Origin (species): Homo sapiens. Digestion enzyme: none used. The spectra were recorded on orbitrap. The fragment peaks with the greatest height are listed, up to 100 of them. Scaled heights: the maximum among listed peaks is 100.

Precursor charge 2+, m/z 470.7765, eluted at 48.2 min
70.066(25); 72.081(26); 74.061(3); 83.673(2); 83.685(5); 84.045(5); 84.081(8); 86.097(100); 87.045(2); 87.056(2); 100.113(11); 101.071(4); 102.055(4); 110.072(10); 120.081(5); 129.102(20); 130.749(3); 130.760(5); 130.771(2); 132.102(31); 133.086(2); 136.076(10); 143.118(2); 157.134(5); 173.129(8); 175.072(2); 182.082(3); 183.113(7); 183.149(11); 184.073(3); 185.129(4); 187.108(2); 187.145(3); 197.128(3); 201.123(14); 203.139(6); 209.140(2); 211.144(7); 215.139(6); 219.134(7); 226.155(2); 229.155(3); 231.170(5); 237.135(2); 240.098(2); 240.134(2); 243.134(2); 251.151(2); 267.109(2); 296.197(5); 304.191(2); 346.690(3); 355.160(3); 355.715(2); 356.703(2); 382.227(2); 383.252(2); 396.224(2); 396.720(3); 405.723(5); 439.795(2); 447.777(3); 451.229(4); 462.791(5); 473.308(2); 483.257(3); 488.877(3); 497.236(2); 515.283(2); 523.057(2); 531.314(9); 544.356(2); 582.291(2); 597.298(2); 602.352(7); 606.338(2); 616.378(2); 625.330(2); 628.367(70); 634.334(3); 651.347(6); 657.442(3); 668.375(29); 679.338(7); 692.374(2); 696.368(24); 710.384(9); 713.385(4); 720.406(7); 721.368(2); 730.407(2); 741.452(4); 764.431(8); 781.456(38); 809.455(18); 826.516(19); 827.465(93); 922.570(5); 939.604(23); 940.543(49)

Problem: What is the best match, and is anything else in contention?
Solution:
1) LPQEKNVL | near certain, 99%

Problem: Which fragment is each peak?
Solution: {"70.07": "P immonium", "72.08": "V immonium", "84.05": "E-H2O immonium", "84.08": "K-NH3 immonium", "86.10": "L/I immonium", "87.06": "N immonium", "101.07": "Q immonium", "102.06": "E immonium", "132.10": "y1", "183.15": "a2", "211.14": "b2", "231.17": "y2", "346.69": "b6-H2O++", "355.16": "int(PQE)", "356.70": "y6-H2O++", "396.22": "b7-H2O++", "396.72": "b7-NH3++", "405.72": "y7-NH3++", "473.31": "y4", "483.26": "int(PQEK)", "597.30": "int(PQEKN)", "602.35": "y5", "692.37": "b6-H2O", "696.37": "int(PQEKNV)", "710.38": "b6", "713.39": "y6-NH3", "730.41": "y6", "781.46": "a7", "809.46": "b7", "827.47": "y7", "940.54": "precursor"}

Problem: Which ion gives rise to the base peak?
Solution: m/z 86.097 = L/I immonium; the immonium ion of leucine or isoleucine.

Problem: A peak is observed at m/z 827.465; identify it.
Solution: That's y7 at m/z 827.465, in other words the last 7 residues (PQEKNVL), charge 1+.